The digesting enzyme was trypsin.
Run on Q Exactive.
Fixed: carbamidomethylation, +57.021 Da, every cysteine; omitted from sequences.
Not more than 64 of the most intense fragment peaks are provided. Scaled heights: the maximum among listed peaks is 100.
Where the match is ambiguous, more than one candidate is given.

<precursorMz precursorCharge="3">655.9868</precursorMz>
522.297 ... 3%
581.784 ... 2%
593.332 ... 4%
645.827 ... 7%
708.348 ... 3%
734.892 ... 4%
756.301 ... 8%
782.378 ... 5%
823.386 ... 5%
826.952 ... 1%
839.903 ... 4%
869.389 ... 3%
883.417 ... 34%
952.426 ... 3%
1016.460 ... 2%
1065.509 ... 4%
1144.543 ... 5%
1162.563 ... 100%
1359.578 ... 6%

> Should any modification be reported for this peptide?
The answer is no.

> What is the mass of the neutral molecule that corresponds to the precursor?
1964.939 Da, calculated as (m/z − 1.00728) × 3.

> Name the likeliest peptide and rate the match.
SLSDSWKPLEDDADLFK
ID confidence: 0.99
Other possibilities: none in contention

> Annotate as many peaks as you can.
522.297 = y4, 581.784 = y10²⁺, 593.332 = y5, 645.827 = y11²⁺, 708.348 = y6, 782.378 = y13²⁺, 823.386 = y7, 839.903 = y14²⁺, 883.417 = y15²⁺, 952.426 = y8, 1065.509 = y9, 1144.543 = y10-H2O, 1162.563 = y10

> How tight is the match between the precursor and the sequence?
theoretical_mz=655.9862; error=+0.9 ppm.

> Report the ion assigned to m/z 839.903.
The peak at m/z 839.903 belongs to y14²⁺, i.e. the last 14 residues (DSWKPLEDDADLFK), charge 2+.